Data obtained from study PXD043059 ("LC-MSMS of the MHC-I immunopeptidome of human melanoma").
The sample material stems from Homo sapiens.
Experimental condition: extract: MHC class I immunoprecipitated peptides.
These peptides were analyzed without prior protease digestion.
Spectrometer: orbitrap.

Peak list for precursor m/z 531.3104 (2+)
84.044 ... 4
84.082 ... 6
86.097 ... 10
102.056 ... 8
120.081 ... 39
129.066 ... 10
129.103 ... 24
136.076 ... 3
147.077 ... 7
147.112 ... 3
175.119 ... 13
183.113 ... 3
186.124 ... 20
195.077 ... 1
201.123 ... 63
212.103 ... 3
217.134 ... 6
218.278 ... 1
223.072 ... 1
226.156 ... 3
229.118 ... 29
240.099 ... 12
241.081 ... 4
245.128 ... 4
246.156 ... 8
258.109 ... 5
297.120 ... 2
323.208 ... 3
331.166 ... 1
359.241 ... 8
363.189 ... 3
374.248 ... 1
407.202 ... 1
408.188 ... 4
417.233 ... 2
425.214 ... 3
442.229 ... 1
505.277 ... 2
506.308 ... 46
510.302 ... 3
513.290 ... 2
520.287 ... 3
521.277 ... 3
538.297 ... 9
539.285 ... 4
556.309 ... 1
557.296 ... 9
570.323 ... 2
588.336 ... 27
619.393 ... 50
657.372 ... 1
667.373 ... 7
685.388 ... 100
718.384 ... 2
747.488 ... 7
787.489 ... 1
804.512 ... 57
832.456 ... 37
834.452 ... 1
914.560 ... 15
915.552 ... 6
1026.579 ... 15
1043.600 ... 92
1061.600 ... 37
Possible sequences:
  EQGKIFIAR 99%
Elemental formula: C48H80N14O13 | Calculated monoisotopic mass: 1060.6029 Da | Precursor error: +3.1 ppm | Explained intensity: 35% | Cleavages seen: 7 of 8 | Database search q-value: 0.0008 | Protein: Sterol O-acyltransferase 1 (SOAT1, P35610) | Position in protein: 117-125 | Observed mass: 1060.606 Da | Stretches of unproven order: E1-Q2
Peak assignments:
ion	m/z
y(1)	175.119
y(2)	246.156
y(3)	359.241
y(4)	506.308
y(5)	619.393
y(6)	747.488
y(6)^2+	374.248
y(7)	804.512
b(2)	258.109
b(5)	556.309
y(7)-17	787.489
b(2)-18	240.099
b(2)-17	241.081
b(3)-18	297.120
b(4)-18	425.214
b(5)-18	538.297
b(5)-17	539.285
a(1)	102.056
Imm-E-18	84.044
Imm-K-17	84.082
Imm-L/I	86.097
Imm-F	120.081